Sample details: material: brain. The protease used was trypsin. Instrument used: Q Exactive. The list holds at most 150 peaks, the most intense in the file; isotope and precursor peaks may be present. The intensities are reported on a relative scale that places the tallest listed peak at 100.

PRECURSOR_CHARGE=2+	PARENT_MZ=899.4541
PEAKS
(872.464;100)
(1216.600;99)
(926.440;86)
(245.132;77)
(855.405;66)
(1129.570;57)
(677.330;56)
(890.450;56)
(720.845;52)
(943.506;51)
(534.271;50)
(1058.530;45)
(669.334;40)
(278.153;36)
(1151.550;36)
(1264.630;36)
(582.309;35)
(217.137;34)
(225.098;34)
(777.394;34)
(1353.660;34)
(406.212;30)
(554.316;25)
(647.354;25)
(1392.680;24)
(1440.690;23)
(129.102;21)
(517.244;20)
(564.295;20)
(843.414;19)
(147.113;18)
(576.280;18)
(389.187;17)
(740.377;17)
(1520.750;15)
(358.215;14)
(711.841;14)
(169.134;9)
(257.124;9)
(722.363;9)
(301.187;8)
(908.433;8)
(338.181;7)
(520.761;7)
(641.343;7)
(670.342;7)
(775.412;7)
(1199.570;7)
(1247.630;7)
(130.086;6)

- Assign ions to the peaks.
  872.464 = y7; 1216.600 = y11; 926.440 = b9; 245.132 = b2; 855.405 = b8; 1129.570 = y10; 677.330 = y12++; 890.450 = precursor-H2O++; 720.845 = y13++; 943.506 = y8; 534.271 = y4; 1058.530 = y9; 669.334 = b6; 278.153 = y2; 1151.550 = b11; 1264.630 = b12; 582.309 = b5; 217.137 = a2; 225.098 = SH internal; 777.394 = y14++; 1353.660 = y12; 406.212 = y3; 554.316 = a5; 647.354 = y5; 1440.690 = y13; 129.102 = y1-H2O; 517.244 = y4-NH3; 564.295 = b5-H2O; 147.113 = y1; 576.280 = b11++; 389.187 = y3-NH3; 740.377 = b7; 1520.750 = b14; 358.215 = b3; 711.841 = y13-H2O++; 257.124 = QQ internal; 722.363 = b7-H2O; 908.433 = b9-H2O; 338.181 = ISH internal; 520.761 = y9-H2O++; 641.343 = a6; 670.342 = b6 13C; 775.412 = y6; 1199.570 = y11-NH3; 130.086 = y1-NH3

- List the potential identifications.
  - LMISHSADAPQIQQMK | 99%

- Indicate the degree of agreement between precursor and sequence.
  The calculated value is m/z 899.4529, and the resulting error is +1.3 ppm.

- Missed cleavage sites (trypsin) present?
  Zero.

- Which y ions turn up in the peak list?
  y1, y2, y3, y4, y5, y6, y7, y8, y9, y10, y11, y12, y13 and y14.